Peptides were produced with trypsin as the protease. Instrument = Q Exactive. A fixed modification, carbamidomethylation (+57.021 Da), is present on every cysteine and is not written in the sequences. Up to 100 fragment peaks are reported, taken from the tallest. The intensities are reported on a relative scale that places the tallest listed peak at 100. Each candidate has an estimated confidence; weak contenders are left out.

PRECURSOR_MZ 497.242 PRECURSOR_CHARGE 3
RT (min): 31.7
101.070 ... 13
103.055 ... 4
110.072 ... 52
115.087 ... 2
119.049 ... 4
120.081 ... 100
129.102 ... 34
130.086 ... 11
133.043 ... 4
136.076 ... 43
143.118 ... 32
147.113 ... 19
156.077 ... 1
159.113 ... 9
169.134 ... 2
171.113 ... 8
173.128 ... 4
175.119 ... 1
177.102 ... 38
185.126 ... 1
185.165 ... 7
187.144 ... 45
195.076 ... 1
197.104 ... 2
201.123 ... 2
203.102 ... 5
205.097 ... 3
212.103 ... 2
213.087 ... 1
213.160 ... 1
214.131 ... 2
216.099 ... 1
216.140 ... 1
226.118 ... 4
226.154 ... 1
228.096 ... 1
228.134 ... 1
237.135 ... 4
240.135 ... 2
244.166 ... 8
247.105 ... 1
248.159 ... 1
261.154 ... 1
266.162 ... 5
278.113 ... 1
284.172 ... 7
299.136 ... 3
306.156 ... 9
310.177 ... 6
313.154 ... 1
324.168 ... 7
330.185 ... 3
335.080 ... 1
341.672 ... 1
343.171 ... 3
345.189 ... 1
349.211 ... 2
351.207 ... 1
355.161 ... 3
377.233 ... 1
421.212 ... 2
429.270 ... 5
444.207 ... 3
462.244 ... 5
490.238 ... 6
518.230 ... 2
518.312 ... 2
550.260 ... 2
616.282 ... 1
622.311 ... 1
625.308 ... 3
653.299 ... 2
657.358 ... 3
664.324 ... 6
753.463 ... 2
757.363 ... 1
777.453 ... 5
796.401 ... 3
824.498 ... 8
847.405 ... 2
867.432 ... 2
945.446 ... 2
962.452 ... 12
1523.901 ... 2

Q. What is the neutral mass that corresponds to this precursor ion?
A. Multiplying (m/z − 1.00728) by 3 gives a neutral mass of 1488.704 Da.

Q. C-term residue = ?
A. Lysine, written K.

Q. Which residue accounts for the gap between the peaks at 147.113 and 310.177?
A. The residue mass of tyrosine (Y) is 163.063, which matches the gap of 163.064.

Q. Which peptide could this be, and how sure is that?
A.
1. GFSVHPNSPQEYK [confident, 99%]

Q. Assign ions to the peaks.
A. 101.070 is imm Q | 110.072 is imm H | 120.081 is imm F | 129.102 is y1-H2O | 130.086 is y1-NH3 | 136.076 is imm Y | 147.113 is y1 | 177.102 is a2 | 205.097 is b2 | 212.103 is int PN | 226.118 is int PQ | 237.135 is int VH | 299.136 is int PNS | 306.156 is int SVH-H2O | 310.177 is y2 | 313.154 is b6++ | 324.168 is int SVH | 355.161 is int PQE | 421.212 is y3-H2O | 550.260 is y9++ | 625.308 is b6 | 664.324 is y5 | 847.405 is y7-H2O | 945.446 is y8-NH3 | 962.452 is y8

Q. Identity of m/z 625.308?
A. The ion b6 gives the peak at m/z 625.308; it corresponds to the first 6 residues (GFSVHP), charge 1+.

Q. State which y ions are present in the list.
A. y1, y2, y5, y8 and y9.

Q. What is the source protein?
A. Glycogen debranching protein GlgX (glgX, A0A0B7GWI8, Treponema phagedenis), residues 177 to 189.